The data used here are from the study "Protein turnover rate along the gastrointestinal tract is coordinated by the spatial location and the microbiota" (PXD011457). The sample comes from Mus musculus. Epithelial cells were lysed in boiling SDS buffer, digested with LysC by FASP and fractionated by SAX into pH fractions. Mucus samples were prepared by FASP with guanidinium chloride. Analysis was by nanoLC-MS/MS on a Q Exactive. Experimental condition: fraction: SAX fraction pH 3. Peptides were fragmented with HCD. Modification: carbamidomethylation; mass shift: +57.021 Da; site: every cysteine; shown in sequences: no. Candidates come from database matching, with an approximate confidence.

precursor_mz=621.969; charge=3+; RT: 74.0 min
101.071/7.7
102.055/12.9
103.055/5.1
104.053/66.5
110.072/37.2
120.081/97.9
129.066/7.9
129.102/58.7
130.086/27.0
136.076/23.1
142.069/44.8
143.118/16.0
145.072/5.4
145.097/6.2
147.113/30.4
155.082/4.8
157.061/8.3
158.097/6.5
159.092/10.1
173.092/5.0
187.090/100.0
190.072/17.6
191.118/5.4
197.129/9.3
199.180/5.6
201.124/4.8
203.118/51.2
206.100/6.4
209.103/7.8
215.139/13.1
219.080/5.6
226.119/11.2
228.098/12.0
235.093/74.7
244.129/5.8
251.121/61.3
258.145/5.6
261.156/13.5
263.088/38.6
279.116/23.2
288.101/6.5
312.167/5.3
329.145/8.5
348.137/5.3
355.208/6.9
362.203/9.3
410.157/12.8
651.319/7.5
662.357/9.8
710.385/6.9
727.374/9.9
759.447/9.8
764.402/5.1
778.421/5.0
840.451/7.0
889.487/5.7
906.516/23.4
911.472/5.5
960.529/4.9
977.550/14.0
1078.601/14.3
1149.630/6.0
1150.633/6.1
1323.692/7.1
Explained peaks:
mz,ion
101.071,Q immonium
104.053,M immonium
120.081,F immonium
129.102,y1-H2O+
130.086,y1-NH3+
147.113,y1+
173.092,y3-NH3++
197.129,int. IT-H2O
215.139,int. IT
219.080,int. MS
235.093,a2+
244.129,y2-NH3+
251.121,int. MF-CO
261.156,y2+
263.088,b2+
279.116,int. MF
362.203,y3+
410.157,b3+
662.357,y12++
759.447,y6+
889.487,y7-NH3+
906.516,y7+
960.529,y8-NH3+
977.550,y8+
1078.601,y9+
1149.630,y10+
1150.633,y10+ isotope
1323.692,y12+
Interpretation: MMFMSSATAFQRITNK (0.99)
Monoisotopic mass: 1862.8841 Da
Share of listed intensity explained: 57%
Cleavages seen: 11 of 15
Measured neutral mass: 1862.885 Da
Order not shown by the fragments: Q11-I13